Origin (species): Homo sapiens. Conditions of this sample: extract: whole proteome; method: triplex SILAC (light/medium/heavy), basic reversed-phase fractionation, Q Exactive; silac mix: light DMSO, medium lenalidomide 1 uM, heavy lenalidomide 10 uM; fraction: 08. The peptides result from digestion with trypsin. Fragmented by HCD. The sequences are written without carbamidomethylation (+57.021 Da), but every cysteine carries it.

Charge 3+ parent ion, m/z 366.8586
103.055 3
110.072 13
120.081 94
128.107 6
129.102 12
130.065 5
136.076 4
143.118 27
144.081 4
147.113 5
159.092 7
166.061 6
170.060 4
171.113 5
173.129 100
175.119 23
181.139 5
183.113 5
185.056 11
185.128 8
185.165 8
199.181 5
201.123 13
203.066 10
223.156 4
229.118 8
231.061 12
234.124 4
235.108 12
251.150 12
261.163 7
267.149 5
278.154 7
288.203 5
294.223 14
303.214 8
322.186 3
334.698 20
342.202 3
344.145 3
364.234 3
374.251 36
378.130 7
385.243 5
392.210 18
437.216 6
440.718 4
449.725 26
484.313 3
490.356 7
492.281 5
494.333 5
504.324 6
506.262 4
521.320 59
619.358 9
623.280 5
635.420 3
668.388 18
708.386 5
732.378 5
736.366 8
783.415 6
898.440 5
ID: SLDN[+0.9840]FFAKR [confident]
Modifications: deamidation on N4 | Formula: C50H75N13O15 | Precursor mass error: +3.1 ppm | Intensity explained: 63% | Bond coverage: 8 of 8 | Taxon: Homo sapiens | Neutral mass: 1097.554 Da
Annotated peaks:
120.081  imm. F
173.129  a2
175.119  y1
183.113  b2-H2O
201.123  b2
203.066  int(DN[+0.9840]-CO)
229.118  int(LD)
231.061  int(DN[+0.9840])
261.163  y4^2+
303.214  y2
334.698  y5^2+
344.145  int(LDN[+0.9840])
374.251  y3
378.130  int(DN[+0.9840]F)
392.210  y6^2+
440.718  y7-H2O^2+
449.725  y7^2+
506.262  y8^2+
521.320  y4
668.388  y5
783.415  y6
898.440  y7